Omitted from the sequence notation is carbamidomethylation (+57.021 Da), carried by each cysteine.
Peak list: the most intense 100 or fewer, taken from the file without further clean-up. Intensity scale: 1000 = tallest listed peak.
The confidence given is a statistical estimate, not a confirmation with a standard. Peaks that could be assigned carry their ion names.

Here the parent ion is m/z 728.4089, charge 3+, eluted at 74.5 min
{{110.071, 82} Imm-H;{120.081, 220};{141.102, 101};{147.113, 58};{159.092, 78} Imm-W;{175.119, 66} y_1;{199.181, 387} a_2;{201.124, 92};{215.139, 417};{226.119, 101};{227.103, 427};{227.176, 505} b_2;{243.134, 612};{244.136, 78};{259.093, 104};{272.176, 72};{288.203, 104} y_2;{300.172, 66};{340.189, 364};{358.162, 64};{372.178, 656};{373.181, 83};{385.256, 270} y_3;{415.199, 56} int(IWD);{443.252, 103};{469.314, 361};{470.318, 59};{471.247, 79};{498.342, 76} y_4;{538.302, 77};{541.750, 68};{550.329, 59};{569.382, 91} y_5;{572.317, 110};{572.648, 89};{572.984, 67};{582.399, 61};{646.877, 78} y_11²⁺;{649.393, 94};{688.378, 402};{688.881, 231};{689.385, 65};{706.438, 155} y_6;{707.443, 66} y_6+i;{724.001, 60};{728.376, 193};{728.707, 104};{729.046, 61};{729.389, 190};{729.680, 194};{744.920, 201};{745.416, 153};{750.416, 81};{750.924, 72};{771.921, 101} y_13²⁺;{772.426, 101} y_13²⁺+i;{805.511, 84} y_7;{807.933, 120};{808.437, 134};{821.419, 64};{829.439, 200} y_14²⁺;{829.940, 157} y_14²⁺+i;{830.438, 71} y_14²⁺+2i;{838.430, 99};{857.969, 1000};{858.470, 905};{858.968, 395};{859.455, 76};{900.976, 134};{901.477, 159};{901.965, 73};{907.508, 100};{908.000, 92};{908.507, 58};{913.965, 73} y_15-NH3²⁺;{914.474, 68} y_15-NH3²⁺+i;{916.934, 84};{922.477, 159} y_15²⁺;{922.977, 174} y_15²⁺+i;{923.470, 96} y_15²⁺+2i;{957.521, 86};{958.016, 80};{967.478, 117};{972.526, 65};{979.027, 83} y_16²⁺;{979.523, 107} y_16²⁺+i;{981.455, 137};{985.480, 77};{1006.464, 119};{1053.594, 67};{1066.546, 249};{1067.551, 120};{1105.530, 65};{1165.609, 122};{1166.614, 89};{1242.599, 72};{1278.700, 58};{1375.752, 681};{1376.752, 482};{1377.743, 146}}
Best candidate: LIIWDSYTTNK[+43.0058]VHAIPLR
Confidence: moderate, 80%
Lower-ranked matches: another sequence or form, very weak, 20%
Measured neutral mass: 2182.205 Da

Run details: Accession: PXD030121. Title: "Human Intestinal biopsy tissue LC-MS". The sample analysed here came from Homo sapiens. Conditions of this sample: material: colon biopsy tissue; clinical group: severe ulcerative colitis; treatment: none (no infliximab history). The proteins were cleaved with trypsin. Instrument: Orbitrap Exploris 480, HCD.